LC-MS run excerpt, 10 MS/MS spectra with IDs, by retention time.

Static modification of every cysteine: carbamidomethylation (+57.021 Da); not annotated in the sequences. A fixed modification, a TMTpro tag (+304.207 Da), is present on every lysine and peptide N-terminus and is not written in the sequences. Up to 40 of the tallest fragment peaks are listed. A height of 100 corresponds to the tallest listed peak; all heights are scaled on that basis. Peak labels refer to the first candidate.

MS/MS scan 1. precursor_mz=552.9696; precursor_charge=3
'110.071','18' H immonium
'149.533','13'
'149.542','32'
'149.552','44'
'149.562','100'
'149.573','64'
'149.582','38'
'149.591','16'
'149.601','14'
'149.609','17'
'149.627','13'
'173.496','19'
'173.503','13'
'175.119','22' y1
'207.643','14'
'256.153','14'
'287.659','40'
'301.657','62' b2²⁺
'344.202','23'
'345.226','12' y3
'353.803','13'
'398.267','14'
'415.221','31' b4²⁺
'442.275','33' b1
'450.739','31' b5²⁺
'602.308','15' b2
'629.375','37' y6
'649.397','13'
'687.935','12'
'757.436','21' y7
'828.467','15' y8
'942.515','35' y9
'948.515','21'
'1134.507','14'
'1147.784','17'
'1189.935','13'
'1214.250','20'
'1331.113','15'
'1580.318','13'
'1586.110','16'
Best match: HCINAQGQVAVR
Conf.: near certain, 99%
Calculated mass: 1655.8850 Da
Precursor error: +1.2 ppm
Organism: Mus musculus

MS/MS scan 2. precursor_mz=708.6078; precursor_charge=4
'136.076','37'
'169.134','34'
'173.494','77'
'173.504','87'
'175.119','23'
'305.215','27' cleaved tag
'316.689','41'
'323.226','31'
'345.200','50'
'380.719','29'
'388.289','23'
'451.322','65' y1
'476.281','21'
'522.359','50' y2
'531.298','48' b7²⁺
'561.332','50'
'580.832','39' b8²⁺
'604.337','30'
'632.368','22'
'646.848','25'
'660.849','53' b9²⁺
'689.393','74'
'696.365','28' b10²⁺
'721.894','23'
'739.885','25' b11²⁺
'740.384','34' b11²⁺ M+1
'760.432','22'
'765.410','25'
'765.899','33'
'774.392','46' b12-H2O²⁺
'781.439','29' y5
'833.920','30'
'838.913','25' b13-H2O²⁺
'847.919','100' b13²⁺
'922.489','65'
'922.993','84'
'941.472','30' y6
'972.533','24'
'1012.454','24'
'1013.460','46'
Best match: RAQAGLCVCASSEPVCGSDAK
Conf.: near certain, 99%
Calculated mass: 2830.4021 Da
Precursor error: -0.0 ppm
Organism: Mus musculus

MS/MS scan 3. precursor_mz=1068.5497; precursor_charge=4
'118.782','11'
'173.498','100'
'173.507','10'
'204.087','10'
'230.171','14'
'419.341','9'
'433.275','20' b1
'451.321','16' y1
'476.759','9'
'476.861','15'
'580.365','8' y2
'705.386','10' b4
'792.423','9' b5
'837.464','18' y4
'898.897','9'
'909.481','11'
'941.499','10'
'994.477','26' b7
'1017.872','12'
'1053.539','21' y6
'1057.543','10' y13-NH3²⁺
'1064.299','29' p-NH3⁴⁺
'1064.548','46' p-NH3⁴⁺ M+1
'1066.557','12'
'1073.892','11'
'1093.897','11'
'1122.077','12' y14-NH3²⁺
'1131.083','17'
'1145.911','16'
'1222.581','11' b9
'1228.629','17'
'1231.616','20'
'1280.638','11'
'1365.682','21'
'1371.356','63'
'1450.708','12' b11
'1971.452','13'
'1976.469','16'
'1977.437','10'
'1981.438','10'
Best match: QSNASSDVEVEEKETNVSKEDTDQEEK
Conf.: very likely, 90%
Calculated mass: 4270.1719 Da
Precursor error: -0.5 ppm
Organism: Mus musculus

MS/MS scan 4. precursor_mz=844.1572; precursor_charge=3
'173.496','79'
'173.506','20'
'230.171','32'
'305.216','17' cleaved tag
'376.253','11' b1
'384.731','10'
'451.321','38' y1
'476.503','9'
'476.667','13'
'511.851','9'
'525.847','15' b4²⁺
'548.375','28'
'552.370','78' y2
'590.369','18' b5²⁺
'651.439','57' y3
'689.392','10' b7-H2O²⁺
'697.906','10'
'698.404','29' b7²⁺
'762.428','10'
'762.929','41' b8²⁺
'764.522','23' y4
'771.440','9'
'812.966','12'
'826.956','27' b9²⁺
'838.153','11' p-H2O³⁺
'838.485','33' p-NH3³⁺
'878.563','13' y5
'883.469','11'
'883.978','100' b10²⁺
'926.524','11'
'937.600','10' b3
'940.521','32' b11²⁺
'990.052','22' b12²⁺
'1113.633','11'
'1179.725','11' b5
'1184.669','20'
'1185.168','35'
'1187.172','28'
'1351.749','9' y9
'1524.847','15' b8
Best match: AKEIESEEQNLVTK
Conf.: near certain, 99%
Calculated mass: 2529.4472 Da
Precursor error: +1.0 ppm
Organism: Mus musculus

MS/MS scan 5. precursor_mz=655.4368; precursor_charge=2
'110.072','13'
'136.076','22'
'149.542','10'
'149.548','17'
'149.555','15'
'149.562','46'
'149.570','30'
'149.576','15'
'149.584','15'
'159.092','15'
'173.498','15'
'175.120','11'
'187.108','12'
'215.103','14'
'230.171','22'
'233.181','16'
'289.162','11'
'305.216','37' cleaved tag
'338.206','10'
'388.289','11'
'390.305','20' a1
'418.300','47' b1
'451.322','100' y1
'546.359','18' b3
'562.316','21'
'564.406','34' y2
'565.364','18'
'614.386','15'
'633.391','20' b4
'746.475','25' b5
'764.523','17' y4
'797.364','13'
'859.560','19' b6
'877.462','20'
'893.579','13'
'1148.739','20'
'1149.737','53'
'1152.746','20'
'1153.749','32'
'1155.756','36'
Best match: IAGSIIK
Conf.: near certain, 98%
Calculated mass: 1308.8626 Da
Precursor error: -2.7 ppm
Organism: Mus musculus

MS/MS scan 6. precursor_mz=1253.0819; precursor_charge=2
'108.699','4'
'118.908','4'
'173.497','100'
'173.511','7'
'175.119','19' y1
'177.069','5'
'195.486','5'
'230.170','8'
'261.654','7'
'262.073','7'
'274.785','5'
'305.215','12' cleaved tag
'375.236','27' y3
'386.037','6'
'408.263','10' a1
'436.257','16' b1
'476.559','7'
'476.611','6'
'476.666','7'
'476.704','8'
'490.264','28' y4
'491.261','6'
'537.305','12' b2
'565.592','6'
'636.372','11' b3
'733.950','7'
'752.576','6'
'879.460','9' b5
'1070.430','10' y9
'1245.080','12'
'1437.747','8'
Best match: MTVNESEQLVSCSMDDTVR
Conf.: very likely, 90%
Calculated mass: 2504.1518 Da
Precursor error: -1.0 ppm
Organism: Mus musculus

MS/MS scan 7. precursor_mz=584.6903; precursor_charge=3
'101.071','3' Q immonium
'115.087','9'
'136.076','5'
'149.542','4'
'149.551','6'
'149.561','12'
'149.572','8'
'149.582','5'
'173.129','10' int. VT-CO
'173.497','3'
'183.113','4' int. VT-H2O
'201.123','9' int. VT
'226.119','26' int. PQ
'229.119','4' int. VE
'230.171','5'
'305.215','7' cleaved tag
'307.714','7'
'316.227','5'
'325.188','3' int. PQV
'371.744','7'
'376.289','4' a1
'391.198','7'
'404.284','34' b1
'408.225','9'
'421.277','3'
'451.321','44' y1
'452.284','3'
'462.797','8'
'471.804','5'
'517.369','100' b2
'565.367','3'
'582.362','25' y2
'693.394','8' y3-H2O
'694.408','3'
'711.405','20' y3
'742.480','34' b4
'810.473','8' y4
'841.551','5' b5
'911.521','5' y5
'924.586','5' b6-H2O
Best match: VIPQVTVEMK
Conf.: near certain, 99%
Calculated mass: 1751.0512 Da
Precursor error: -1.2 ppm
Organism: Mus musculus

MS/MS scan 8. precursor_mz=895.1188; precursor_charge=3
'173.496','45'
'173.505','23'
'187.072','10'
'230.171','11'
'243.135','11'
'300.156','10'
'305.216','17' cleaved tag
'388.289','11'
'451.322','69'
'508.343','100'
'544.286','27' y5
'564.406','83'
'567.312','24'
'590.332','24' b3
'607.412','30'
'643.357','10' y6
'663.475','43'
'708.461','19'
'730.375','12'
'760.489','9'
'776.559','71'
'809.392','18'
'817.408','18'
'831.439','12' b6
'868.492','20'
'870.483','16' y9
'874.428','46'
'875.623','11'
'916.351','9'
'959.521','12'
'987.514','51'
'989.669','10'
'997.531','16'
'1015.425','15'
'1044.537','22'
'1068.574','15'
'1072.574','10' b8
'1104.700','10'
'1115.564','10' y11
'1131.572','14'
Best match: GPMPSGIQGPNPMNMGAVVPQGSR
Conf.: very likely, 90%
Calculated mass: 2682.3365 Da
Precursor error: -0.7 ppm
Organism: Mus musculus

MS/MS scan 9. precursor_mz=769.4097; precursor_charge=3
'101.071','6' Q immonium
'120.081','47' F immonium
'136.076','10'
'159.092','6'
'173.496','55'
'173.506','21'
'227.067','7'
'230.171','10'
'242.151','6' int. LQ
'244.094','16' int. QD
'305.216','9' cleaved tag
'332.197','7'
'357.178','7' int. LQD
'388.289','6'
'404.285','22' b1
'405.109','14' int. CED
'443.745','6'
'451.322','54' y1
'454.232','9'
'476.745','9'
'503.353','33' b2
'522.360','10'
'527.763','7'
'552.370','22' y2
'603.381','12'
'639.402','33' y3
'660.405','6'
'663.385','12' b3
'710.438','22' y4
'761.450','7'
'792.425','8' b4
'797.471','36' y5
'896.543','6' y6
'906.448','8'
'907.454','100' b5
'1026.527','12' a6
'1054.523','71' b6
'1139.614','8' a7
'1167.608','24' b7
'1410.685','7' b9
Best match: VVCEDFLQDVSASTK
Conf.: near certain, 99%
Calculated mass: 2305.2121 Da
Precursor error: -2.1 ppm
Organism: Mus musculus

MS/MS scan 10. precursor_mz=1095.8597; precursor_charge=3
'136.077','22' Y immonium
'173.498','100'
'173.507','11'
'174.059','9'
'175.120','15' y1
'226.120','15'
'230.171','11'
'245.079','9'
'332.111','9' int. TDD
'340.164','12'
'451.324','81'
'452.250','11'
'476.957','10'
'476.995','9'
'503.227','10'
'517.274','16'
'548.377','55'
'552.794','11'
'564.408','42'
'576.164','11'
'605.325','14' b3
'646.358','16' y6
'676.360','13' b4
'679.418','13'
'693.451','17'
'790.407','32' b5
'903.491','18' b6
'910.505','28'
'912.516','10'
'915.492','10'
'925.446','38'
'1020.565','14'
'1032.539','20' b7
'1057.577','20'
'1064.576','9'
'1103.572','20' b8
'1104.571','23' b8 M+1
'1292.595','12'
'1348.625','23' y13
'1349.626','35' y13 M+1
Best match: GQDANLEAYTDDLGAVGGACLEDEASALR
Conf.: very likely, 90%
Calculated mass: 3284.5428 Da
Precursor error: +4.4 ppm
Organism: Mus musculus

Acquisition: The biological source of the sample is Mus musculus. Cells lysed in 2% SDS/TCEP buffer with protease and phosphatase inhibitors, boiled, clarified; protein digested and analysed by LC-MS/MS on an Orbitrap Fusion, likely isobaric-labelled multiplexes with peptide fractions. Proteins were cut into peptides with trypsin. The fragmentation method was HCD, and the measurements were made on Orbitrap Fusion.